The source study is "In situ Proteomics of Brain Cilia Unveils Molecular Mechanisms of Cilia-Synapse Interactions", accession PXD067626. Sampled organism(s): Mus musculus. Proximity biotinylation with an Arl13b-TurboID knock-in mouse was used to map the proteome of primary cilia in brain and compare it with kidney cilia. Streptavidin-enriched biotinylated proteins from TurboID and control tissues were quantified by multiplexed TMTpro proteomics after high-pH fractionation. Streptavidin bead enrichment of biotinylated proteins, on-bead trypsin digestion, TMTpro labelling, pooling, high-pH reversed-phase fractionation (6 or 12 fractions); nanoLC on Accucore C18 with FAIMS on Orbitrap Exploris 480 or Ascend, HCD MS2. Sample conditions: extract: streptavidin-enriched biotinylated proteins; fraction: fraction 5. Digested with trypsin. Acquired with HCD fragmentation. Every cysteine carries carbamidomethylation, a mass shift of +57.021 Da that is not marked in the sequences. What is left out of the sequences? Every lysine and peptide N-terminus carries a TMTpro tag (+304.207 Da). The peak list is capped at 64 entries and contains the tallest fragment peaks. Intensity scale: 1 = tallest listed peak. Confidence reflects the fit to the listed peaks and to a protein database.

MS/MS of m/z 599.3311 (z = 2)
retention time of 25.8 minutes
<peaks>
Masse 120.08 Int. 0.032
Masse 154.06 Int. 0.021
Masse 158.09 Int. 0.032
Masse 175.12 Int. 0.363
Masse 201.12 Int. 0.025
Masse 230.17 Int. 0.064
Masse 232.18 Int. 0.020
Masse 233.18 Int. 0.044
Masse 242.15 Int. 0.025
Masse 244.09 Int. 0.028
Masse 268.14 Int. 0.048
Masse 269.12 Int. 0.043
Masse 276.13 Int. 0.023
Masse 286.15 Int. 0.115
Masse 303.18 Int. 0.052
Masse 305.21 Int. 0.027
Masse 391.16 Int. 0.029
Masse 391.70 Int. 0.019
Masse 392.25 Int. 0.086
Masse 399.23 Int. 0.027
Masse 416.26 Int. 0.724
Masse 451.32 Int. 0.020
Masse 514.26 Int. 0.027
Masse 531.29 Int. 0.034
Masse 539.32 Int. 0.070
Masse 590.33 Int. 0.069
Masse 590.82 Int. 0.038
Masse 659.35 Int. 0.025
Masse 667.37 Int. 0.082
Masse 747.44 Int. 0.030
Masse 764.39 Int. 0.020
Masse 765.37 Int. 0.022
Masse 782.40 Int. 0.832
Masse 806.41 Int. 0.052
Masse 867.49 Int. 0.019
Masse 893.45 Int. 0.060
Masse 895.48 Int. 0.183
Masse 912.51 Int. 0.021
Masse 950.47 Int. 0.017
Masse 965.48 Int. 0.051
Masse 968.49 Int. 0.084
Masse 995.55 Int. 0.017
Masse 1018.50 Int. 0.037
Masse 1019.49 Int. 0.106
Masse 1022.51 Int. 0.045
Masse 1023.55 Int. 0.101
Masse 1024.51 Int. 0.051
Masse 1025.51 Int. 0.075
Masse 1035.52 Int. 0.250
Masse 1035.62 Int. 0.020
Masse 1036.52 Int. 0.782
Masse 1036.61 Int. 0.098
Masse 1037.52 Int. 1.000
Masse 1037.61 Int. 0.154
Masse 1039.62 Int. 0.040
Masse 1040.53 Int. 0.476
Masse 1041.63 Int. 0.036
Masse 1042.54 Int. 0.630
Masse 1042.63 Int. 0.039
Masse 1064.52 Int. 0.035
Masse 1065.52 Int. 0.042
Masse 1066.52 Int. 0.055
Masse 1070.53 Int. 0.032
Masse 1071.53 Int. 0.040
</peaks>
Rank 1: SFQDIQR (99%)
Monoisotopic mass: 1196.6474 Da; Precursor error: +0.2 ppm; Intensity explained: 40%; Bonds covered: 6 of 6; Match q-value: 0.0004; Protein match: Leucine-rich glioma-inactivated protein 1 (Lgi1, Q9JIA1); Location: 464-470; Observed mass: 1196.648 Da; Peptide ends: one end was not made by the enzyme
Fragment ions: {"175.12": "y1", "303.18": "y2", "416.26": "y3", "531.29": "y4", "659.35": "y5", "806.41": "y6", "392.25": "b1", "539.32": "b2", "667.37": "b3", "782.40": "b4", "895.48": "b5", "1023.55": "b6", "158.09": "y1-NH3", "286.15": "y2-NH3", "399.23": "y3-NH3", "514.26": "y4-NH3", "764.39": "b4-H2O", "765.37": "b4-NH3", "867.49": "a5", "995.55": "a6", "590.33": "precursor-H2O²⁺", "590.82": "precursor-NH3²⁺", "391.16": "internal FQD", "120.08": "F immonium", "305.21": "whole tag"}